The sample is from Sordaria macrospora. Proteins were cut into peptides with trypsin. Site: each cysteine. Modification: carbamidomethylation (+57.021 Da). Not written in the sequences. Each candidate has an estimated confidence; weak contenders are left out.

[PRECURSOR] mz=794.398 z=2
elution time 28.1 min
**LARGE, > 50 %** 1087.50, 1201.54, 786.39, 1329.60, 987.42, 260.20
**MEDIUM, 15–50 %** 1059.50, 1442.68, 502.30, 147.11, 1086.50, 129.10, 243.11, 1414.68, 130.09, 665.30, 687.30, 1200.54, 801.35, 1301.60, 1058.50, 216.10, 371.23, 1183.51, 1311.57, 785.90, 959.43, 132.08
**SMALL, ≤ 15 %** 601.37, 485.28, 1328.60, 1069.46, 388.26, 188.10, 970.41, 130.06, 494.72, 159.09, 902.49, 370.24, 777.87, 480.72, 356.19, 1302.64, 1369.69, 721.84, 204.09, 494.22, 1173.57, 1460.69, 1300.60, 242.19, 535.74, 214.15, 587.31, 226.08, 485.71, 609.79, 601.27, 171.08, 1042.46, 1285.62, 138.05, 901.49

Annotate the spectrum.
147.11 -> y1 +K | 260.20 -> y2 +L | 388.26 -> y3 +Q | 502.30 -> y4 +N | 601.37 -> y5 +V | 901.49 -> y7 +NW | 216.10 -> b2 +NT | 687.30 -> b6 | 801.35 -> b7 +N | 987.42 -> b8 +W | 494.22 -> b8++ | 1086.50 -> b9 +V | 1200.54 -> b10 +N | 1328.60 -> b11 +Q | 129.10 -> y1-H2O | 130.09 -> y1-NH3 | 242.19 -> y2-H2O | 370.24 -> y3-H2O | 371.23 -> y3-NH3 | 970.41 -> b8-NH3 | 1069.46 -> b9-NH3 | 1183.51 -> b10-NH3 | 1311.57 -> b11-NH3 | 188.10 -> a2 | 959.43 -> a8 | 1058.50 -> a9 | 1300.60 -> a11 | 243.11 -> int(NQ) | 356.19 -> int(NQL) | 159.09 -> W immonium

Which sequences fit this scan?
NTAERDNWVNQLK
ID confidence: 0.98
Other candidates: none in contention

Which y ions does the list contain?
y1, y2, y3, y4, y5 and y7.